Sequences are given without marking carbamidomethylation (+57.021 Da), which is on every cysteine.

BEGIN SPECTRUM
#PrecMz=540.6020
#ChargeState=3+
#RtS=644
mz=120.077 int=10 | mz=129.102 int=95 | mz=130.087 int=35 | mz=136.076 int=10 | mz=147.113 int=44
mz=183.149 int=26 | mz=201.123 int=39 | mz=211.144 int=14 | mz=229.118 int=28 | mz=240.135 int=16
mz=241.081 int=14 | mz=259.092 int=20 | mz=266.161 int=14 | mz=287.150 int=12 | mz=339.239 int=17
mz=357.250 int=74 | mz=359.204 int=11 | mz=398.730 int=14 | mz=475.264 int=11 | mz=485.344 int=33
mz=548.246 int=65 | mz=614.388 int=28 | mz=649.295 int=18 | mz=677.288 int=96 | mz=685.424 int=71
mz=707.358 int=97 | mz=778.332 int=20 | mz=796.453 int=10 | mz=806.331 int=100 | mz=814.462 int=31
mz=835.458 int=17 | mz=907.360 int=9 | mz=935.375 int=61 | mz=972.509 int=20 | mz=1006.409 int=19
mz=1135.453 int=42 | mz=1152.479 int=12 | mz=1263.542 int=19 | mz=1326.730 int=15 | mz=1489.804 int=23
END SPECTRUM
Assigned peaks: 147.113 [y1]; 357.250 [y3]; 485.344 [y4]; 614.388 [y5]; 685.424 [y6]; 814.462 [y7]; 548.246 [b4]; 677.288 [b5]; 806.331 [b6]; 935.375 [b7]; 1006.409 [b8]; 1135.453 [b9]; 1263.542 [b10]; 129.102 [y1-H2O]; 130.087 [y1-NH3]; 339.239 [y3-H2O]; 796.453 [y7-H2O]; 398.730 [y7-H2O++]; 287.150 [b2-NH3]; 649.295 [a5]; 778.332 [a6]; 183.149 [internal PI-CO]; 211.144 [internal PI]; 241.081 [internal EE-H2O]; 259.092 [internal EE]
Best hit: FREDEEEAEKPIK, probability 0.99
Mods: none | Calculated monoisotopic mass: 1618.7839 Da | Precursor error: +0.2 ppm | Share of listed intensity explained: 75% | Species: Sordaria macrospora | Observed mass: 1618.784 Da | Order not shown by the fragments: F1-D4, P11-I12
Apparently also in the isolation window: VEEPSKYGVVVHKPNHPSR (4+), giving 229.118 [b2]; 359.204 [y3]; 707.358 [y6]; 835.458 [y7]; 972.509 [y8]; 1326.730 [y12]; 1489.804 [y13]

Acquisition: Taxonomy: Sordaria macrospora. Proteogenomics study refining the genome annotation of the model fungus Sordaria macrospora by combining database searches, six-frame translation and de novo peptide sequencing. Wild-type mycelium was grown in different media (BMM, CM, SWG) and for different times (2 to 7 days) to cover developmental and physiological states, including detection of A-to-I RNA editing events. Recorded for this sample: strain: R19027 (wild type); genotype: wild type; genome: PRJNA391581; material: mycelium; time: 7 days; medium: BMM liquid medium; method: trypsin digestion, pH 8. The proteins were cleaved with trypsin.